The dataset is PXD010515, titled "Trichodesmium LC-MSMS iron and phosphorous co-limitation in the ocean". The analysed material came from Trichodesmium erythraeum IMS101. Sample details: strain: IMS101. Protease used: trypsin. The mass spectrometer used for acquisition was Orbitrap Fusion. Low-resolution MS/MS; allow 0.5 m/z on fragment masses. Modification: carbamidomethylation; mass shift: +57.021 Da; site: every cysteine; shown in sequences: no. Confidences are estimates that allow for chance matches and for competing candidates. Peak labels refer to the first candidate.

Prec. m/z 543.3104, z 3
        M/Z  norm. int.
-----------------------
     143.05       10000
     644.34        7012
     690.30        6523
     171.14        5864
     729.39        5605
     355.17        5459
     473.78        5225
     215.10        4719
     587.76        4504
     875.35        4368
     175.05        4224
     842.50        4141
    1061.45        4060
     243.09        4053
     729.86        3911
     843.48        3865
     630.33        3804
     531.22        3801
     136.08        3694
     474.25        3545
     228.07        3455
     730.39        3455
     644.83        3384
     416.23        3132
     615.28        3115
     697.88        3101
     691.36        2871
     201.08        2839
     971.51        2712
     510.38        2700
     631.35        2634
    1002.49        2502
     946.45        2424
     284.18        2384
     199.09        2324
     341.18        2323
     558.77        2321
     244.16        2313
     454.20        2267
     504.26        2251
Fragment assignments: 644.34: y11^2; 587.76: y10^2; 175.05: y1; 228.07: b2; 615.28: b11^2; 201.08: y3^2; 341.18: b3; 454.20: b4
Sequence: [Acetyl]-ANLIENIGFLTKPR - 90%
Chemical formula: C74H122N20O21; Theoretical neutral mass: 1626.9093 Da; Precursor mass error: +0.0 ppm; Backbone bonds with an ion: 5 of 13; From protein: NB-ARC domain-containing protein (Tery_1719, Q114U1); Residues: 2-15; Taxon: Trichodesmium erythraeum; Measured neutral mass: 1626.909 Da; Residues the ladder does not order: A1-N2, E5-T11, K12-P13